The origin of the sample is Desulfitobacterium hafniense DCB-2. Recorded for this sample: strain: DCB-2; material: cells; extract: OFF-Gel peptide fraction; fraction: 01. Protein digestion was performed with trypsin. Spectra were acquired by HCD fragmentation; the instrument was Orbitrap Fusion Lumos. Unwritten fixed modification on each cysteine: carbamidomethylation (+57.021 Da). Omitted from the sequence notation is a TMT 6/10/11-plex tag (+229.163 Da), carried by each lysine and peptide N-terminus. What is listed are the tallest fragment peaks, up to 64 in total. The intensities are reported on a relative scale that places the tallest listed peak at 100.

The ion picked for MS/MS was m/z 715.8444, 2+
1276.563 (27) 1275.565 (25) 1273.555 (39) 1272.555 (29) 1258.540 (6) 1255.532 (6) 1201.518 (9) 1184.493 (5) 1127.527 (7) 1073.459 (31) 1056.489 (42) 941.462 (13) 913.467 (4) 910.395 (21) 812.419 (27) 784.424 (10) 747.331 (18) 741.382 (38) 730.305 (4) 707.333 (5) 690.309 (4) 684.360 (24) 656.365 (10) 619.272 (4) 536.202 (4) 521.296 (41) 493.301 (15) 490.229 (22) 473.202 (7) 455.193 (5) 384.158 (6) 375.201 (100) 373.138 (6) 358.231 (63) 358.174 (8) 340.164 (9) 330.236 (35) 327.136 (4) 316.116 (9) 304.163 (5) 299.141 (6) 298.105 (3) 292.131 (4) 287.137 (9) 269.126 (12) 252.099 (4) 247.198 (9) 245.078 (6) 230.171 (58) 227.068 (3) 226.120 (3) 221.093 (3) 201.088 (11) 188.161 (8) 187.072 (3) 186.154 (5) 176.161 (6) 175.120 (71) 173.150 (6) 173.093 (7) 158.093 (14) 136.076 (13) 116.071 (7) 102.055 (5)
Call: QYYGAEDAER, 0.99
PTMs: only the fixed ones; Monoisotopic mass: 1429.6677 Da; Mass error: +4.6 ppm; Explained intensity: 79%; Backbone bonds with an ion: 9 of 9; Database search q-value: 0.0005; Source protein: Pyruvate:ferredoxin oxidoreductase (Dhaf_0054, B8FY18); Neutral mass: 1429.674 Da; Termini: one end was not made by the enzyme; Order taken from the database: none
Fragment matches: 102.055: imm(E), 136.076: imm(Y), 158.093: y1-NH3, 173.093: int AE-CO, 175.120: y1, 187.072: int DA, 201.088: int AE, 221.093: int YG, 227.068: int ED-H2O, 230.171: tag ion, 245.078: int ED, 287.137: y2-NH3, 292.131: int YGA, 298.105: int AED-H2O, 299.141: int YY-CO, 304.163: y2, 316.116: int AED, 327.136: int YY, 330.236: a1, 358.174: y3-NH3, 358.231: b1, 373.138: int GAED, 375.201: y3, 384.158: int YYG, 455.193: int YYGA, 473.202: y4-NH3, 490.229: y4, 493.301: a2, 521.296: b2, 619.272: y5, 656.365: a3, 684.360: b3, 690.309: y6, 707.333: precursor-NH3++, 730.305: y7-NH3, 741.382: b4, 747.331: y7, 784.424: a5, 812.419: b5, 910.395: y8, 913.467: a6, 941.462: b6, 1056.489: b7, 1073.459: y9, 1127.527: b8